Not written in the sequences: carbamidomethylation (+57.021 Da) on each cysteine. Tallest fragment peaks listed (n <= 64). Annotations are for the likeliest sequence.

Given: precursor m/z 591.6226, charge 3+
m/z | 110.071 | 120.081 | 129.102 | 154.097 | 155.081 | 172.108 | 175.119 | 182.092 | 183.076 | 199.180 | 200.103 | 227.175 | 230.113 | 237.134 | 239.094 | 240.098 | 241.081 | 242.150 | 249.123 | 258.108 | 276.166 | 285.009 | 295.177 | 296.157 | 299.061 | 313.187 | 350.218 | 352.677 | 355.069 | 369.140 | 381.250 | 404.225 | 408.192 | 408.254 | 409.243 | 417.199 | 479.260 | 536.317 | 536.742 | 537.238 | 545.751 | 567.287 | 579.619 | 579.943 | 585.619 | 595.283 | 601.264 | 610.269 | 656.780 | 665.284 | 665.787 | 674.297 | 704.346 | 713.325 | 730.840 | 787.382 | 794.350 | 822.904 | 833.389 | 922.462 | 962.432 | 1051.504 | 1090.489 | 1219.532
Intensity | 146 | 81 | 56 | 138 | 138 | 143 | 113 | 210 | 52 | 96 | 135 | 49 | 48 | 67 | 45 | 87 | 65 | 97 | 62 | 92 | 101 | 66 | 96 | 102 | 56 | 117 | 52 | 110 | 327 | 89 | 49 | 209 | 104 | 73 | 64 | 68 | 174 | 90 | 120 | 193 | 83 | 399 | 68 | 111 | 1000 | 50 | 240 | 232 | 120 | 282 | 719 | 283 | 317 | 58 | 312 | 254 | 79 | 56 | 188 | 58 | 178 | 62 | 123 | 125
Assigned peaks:
585.619,parent-H2O+++
665.787,y10-NH3++
567.287,y4+
704.346,y5+
730.840,y11++
674.297,y10++
787.382,y12++
601.264,y9-H2O++
610.269,y9++
182.092,b2-H2O+
404.225,y3+
537.238,y8-NH3++
833.389,y6+
962.432,y7+
110.071,imm H
172.108,a2+
200.103,b2+
1219.532,y9+
1090.489,y8+
536.742,y8-H2O++
313.187,b3+
175.119,y1+
352.677,y5++
408.192,y6-H2O++
296.157,b3-NH3+
276.166,y2+
242.150,internal LQ
199.180,internal LL-CO
295.177,b3-H2O+
258.108,internal QE
536.317,b5-H2O+
240.098,internal QE-H2O
545.751,y8++
417.199,y6++
409.243,b4-NH3+
1051.504,b9-H2O+
922.462,b8-H2O+
822.904,y13++
183.076,b2-NH3+
595.283,b10-NH3++
227.175,internal LL
230.113,internal QT
Candidates, best first:
#1 QALLQEQEEHYQTR, secure, 99%
Mods: none
Formula: C75H117N23O27
Calculated monoisotopic mass: 1771.8489 Da
Bond coverage: 13 of 13
Measured neutral mass: 1771.846 Da
Order not fixed by the main ion series: none

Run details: Organism: Homo sapiens. How were the ions fragmented? By HCD.